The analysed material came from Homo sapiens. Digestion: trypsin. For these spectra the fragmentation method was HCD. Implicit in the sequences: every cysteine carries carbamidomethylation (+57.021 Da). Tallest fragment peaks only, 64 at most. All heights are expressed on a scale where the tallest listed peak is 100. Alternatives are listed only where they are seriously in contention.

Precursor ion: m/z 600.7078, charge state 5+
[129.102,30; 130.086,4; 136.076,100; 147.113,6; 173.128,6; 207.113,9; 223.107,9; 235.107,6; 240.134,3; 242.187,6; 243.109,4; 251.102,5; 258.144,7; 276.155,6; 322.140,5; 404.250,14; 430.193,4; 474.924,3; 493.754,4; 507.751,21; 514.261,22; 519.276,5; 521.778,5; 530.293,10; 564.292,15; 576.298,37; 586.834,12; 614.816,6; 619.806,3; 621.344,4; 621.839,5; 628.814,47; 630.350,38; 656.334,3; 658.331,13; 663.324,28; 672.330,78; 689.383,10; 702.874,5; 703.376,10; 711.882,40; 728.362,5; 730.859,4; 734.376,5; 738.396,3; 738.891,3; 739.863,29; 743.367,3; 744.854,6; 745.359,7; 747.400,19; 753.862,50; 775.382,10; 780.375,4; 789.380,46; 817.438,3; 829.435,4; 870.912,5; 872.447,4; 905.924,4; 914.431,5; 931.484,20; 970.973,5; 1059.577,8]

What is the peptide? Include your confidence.
ERIDTRNELESYAYSLKNQIGDKEK
Conf.: 0.99

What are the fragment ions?
129.102  y1-H2O+
130.086  y1-NH3+
136.076  imm(Y)
147.113  y1+
207.113  internal YA-CO
223.107  internal SY-CO
235.107  internal YA
242.187  internal LK
243.109  internal NQ
251.102  internal SY
258.144  y2-H2O+
276.155  y2+
322.140  internal SYA
404.250  y3+
430.193  internal GDKE
474.924  y12+++
507.751  b8++
514.261  b4+
519.276  y4+
521.778  y9-NH3++
530.293  y9++
564.292  b9++
576.298  y5+
586.834  y10++
619.806  b10-H2O++
621.344  y11-H2O++
621.839  y11-NH3++
628.814  b10++
630.350  y11++
663.324  b11-H2O++
672.330  b11++
689.383  y6+
702.874  y12-H2O++
711.882  y12++
728.362  b18+++
738.396  y13-H2O++
738.891  y13-NH3++
744.854  b12-H2O++
745.359  b12-H2O++ iso1
747.400  y13++
753.862  b12++
780.375  b13-H2O++
789.380  b13++
817.438  y7+
870.912  b14++
872.447  y15++
914.431  b15++
931.484  y8+
970.973  b16++
1059.577  y9+

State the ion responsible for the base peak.
m/z 136.076 = imm(Y); the immonium ion of tyrosine.